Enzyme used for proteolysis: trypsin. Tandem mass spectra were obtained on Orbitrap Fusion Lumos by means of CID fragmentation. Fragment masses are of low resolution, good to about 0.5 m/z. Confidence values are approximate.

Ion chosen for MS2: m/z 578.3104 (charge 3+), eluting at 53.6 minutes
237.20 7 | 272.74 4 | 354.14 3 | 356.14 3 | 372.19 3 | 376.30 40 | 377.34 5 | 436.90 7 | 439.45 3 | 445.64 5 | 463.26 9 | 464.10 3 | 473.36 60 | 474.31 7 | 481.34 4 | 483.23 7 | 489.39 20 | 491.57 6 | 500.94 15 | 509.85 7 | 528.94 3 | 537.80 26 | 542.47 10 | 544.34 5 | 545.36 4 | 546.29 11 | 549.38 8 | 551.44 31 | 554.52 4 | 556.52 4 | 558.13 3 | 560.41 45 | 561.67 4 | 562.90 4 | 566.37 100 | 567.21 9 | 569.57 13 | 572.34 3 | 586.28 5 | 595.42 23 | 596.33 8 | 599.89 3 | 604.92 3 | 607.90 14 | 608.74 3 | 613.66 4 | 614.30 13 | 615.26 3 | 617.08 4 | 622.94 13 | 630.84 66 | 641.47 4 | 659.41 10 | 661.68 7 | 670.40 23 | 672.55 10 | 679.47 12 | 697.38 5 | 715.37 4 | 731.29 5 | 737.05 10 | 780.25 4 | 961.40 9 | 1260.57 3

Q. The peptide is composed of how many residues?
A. The peptide is 13 residues long.

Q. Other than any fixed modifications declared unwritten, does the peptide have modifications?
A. Yes, this peptide has a TMT 6/10/11-plex tag on K13.

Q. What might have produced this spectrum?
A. EIEELTQENGTLK(tmt)
Reliability: very high
Alternative assignments: none in contention

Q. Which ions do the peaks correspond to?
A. y8^2+ at 560.41 | y1 at 376.30 | y8-H2O^2+ at 551.44 | b12-H2O^2+ at 670.40 | y2 at 489.39 | y7-H2O^2+ or b4 at 500.94 | y9-H2O^2+ at 607.90 | b11^2+ at 622.94 | b5 at 614.30 | b12^2+ at 679.47 | y10-H2O^2+ at 672.55 | y11-H2O^2+ at 737.05 | b4-H2O at 483.23 | y7^2+ at 509.85 | b6-H2O at 697.38 | y1 isotope at 377.34 | b6 at 715.37 | y9^2+ at 617.08 | b3 at 372.19 | b5 isotope at 615.26 | b3-H2O at 354.14